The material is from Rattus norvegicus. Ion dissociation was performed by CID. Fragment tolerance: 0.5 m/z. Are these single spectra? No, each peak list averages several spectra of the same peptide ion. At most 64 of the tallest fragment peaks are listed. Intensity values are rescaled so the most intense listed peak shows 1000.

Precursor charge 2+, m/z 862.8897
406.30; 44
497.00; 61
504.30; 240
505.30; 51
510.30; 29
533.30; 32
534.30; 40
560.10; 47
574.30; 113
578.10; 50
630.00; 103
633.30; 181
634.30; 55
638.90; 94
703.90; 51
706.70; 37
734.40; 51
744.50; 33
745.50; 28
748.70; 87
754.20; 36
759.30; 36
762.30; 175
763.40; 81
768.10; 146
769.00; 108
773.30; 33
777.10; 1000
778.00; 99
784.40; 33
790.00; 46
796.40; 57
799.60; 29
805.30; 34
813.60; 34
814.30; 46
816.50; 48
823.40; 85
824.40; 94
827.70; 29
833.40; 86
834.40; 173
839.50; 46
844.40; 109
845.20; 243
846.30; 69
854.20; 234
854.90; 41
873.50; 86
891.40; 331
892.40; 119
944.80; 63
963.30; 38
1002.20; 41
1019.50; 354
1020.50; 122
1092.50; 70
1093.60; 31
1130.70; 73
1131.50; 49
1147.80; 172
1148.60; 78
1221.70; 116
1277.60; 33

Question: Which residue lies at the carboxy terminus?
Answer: Arginine, R.

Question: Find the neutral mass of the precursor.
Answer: The m/z less the proton mass (1.00728), all multiplied by 2, is 1723.765 Da.

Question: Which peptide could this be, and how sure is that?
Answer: GDFEEKKEEEGSANR
How sure: high, 99%

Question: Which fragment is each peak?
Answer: 504.30: y5, 505.30: y5 iso1, 510.30: y9^2+, 574.30: y10^2+, 578.10: b5, 630.00: y11-H2O^2+, 633.30: y6, 634.30: y6 iso1, 638.90: y11^2+, 762.30: y7, 763.40: y7 iso1, 768.10: y13-H2O^2+, 777.10: y13^2+, 816.50: b7-H2O, 834.40: b7, 854.20: precursor-H2O^2+, 891.40: y8, 892.40: y8 iso1, 1019.50: y9, 1020.50: y9 iso1, 1092.50: b9, 1093.60: b9 iso1

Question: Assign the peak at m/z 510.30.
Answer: The signal at m/z 510.30 is annotated y9^2+: the last 9 residues (KEEEGSANR), charge 2+.

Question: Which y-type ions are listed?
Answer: y5, y6, y7, y8, y9, y10, y11 and y13.